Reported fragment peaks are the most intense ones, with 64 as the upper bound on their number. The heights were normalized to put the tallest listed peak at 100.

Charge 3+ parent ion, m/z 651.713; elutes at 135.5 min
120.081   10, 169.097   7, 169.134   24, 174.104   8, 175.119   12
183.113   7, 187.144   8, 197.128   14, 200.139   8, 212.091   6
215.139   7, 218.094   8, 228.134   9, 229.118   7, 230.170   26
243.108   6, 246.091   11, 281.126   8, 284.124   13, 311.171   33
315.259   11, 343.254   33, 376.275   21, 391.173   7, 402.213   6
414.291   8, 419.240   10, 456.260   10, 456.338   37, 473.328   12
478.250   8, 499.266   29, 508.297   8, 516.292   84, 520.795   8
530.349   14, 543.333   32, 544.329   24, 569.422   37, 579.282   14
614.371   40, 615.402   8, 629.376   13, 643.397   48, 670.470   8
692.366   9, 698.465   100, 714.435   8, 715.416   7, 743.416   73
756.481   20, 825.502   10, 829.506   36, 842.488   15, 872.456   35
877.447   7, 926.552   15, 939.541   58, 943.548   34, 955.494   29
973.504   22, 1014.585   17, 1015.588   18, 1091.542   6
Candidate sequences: {"[TMT6plex]-ILLEMNAPVNIPPFR": "99%"}
Mods: a TMT 6/10/11-plex tag on the N-terminus
Elemental formula: C88[13C]4H150N21[15N]O22S
Theoretical neutral mass: 1952.1120 Da
Matched intensity: 61%
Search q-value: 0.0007
Residues the ladder does not order: P13-F14
Peak identities:
120.081   10 [Imm-F], 169.097   7 [int. AP], 169.134   24 [int. PV-CO], 174.104   8 [?], 175.119   12 [y1+]
183.113   7 [?], 187.144   8 [?], 197.128   14 [int. PV], 200.139   8 [int. NI-CO], 212.091   6 [?]
215.139   7 [?], 218.094   8 [int. MN-CO], 228.134   9 [int. NI], 229.118   7 [?], 230.170   26 [cleaved tag]
243.108   6 [?], 246.091   11 [int. MN], 281.126   8 [?], 284.124   13 [?], 311.171   33 [int. PVN]
315.259   11 [a1+], 343.254   33 [b1+], 376.275   21 [?], 391.173   7 [?], 402.213   6 [y3-NH3+]
414.291   8 [?], 419.240   10 [y3+], 456.260   10 [?], 456.338   37 [b2+], 473.328   12 [?]
478.250   8 [?], 499.266   29 [y4-NH3+], 508.297   8 [?], 516.292   84 [y4+], 520.795   8 [?]
530.349   14 [?], 543.333   32 [?], 544.329   24 [?], 569.422   37 [b3+], 579.282   14 [?]
614.371   40 [?], 615.402   8 [?], 629.376   13 [y5+], 643.397   48 [?], 670.470   8 [a4+]
692.366   9 [?], 698.465   100 [b4+], 714.435   8 [?], 715.416   7 [?], 743.416   73 [y6+]
756.481   20 [?], 825.502   10 [?], 829.506   36 [b5+], 842.488   15 [y7+], 872.456   35 [?]
877.447   7 [?], 926.552   15 [?], 939.541   58 [y8+], 943.548   34 [b6+], 955.494   29 [?]
973.504   22 [?], 1014.585   17 [b7+], 1015.588   18 [b7+ M+1], 1091.542   6 [?]

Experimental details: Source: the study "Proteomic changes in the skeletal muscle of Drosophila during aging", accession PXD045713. The sample derives from Drosophila melanogaster. Recorded for this sample: run type: fraction series; strain: w1118; material: thorax (skeletal muscle), male; mixed conditions: age 1 week and 8 weeks; fraction: 15. Enzyme used for proteolysis: trypsin. The mass spectrometer used was Orbitrap Fusion, with HCD as the fragmentation method.